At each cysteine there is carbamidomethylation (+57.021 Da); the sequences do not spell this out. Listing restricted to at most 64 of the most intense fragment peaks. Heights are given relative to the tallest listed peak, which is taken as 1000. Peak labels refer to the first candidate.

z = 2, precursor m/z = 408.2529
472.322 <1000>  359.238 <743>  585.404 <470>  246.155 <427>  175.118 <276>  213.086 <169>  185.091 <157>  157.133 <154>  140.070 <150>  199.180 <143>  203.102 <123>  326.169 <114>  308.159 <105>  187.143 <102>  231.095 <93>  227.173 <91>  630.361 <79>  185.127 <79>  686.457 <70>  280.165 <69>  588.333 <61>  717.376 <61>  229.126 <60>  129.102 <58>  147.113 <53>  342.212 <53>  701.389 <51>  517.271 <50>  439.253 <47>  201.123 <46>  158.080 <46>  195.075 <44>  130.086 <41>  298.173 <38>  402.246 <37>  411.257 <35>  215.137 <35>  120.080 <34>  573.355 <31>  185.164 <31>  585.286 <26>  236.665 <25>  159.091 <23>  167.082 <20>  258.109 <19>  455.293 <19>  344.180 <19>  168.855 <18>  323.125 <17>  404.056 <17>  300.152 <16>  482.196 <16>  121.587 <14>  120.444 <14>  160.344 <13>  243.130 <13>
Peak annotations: 175.12 (y1) | 246.16 (y2) | 359.24 (y3) | 472.32 (y4) | 236.67 (y4 2+) | 585.40 (y5) | 686.46 (y6) | 231.10 (b2) | 344.18 (b3) | 229.13 (y2-NH3) | 342.21 (y3-NH3) | 455.29 (y4-NH3) | 213.09 (b2-H2O) | 326.17 (b3-H2O) | 439.25 (b4-H2O) | 203.10 (a2) | 157.13 (internal LA-CO) | 185.13 (internal LA) | 187.14 (internal TI-CO) | 199.18 (internal IL-CO) | 215.14 (internal TI) | 227.17 (internal IL)
Potential peptides:
1. ETILLAR - 0.99
Modified residues: none | Monoisotopic mass: 814.4913 Da | Precursor mass error: -0.0 ppm | Bond coverage: 6 of 6 | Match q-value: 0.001 | Protein match: Sec1 family domain-containing protein 1 (sly-1, Q20364) | Residues the ladder does not order: none

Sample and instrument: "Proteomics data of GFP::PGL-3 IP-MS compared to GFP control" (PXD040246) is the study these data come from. This one is from Caenorhabditis elegans. Recorded for this sample: material: embryos; treatment: heat stress (26 °C); extract: GFP-Trap immunoprecipitation. Protease for the digest: trypsin. The instrument was Orbitrap Exploris 480, and the fragmentation method was HCD.